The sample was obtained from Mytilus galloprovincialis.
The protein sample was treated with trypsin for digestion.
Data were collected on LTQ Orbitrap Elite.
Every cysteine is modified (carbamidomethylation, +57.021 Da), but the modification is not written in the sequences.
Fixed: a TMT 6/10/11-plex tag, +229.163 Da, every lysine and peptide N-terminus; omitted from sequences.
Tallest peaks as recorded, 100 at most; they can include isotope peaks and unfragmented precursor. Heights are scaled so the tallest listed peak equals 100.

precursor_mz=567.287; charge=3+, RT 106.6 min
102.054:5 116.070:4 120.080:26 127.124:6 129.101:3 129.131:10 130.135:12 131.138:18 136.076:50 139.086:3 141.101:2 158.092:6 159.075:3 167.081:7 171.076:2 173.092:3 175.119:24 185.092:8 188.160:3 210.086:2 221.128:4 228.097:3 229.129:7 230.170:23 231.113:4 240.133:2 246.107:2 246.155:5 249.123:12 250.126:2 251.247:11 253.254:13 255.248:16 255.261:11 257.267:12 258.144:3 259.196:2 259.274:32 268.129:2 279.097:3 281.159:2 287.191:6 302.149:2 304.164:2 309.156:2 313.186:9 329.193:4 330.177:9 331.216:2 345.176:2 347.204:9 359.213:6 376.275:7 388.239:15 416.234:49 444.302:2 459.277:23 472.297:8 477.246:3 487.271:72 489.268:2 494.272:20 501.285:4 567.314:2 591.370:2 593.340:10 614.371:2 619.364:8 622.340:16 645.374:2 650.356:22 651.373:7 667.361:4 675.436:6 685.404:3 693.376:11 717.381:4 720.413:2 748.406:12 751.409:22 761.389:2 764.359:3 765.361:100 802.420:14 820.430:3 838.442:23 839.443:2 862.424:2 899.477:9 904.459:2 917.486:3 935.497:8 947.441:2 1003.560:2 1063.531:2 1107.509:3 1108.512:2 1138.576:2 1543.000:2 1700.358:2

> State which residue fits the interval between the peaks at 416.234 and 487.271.
They sit 71.037 apart, and that matches alanine (A) (residue mass 71.037).

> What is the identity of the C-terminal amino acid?
Arginine, symbol R.

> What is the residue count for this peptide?
It has 14 residues.

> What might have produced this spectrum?
GEAYDPSTGVFTAR (confidence 99%)

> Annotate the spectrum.
102.054 [imm(E)] | 120.080 [imm(F)] | 127.124 [reporter ion] | 129.131 [reporter ion] | 130.135 [reporter ion] | 131.138 [reporter ion] | 136.076 [imm(Y)] | 158.092 [y1-17] | 159.075 [internal TG] | 167.081 [internal PS-18] | 173.092 [internal TA] | 175.119 [y1] | 185.092 [internal PS] | 221.128 [internal FT-28] | 228.097 [internal STG-18] | 229.129 [y2-17] | 230.170 [whole tag] | 231.113 [internal FT-18] | 240.133 [internal TGV-18] | 246.107 [internal STG] | 246.155 [y2] | 249.123 [internal FT] | 250.126 [internal FT M+1] | 258.144 [internal TGV] | 259.196 [a1] | 279.097 [internal YD] | 287.191 [b1] | 304.164 [internal GVF] | 329.193 [y3-18] | 330.177 [y3-17] | 345.176 [internal STGV] | 347.204 [y3] | 388.239 [a2] | 416.234 [b2] | 459.277 [a3] | 477.246 [y4-17] | 487.271 [b3] | 494.272 [y4] | 593.340 [y5] | 650.356 [y6] | 751.409 [y7] | 765.361 [b5] | 820.430 [y8-18] | 838.442 [y8] | 839.443 [y8 M+1] | 917.486 [y9-18] | 935.497 [y9] | 1107.509 [b9] | 1108.512 [b9 M+1]

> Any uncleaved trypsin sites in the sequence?
No.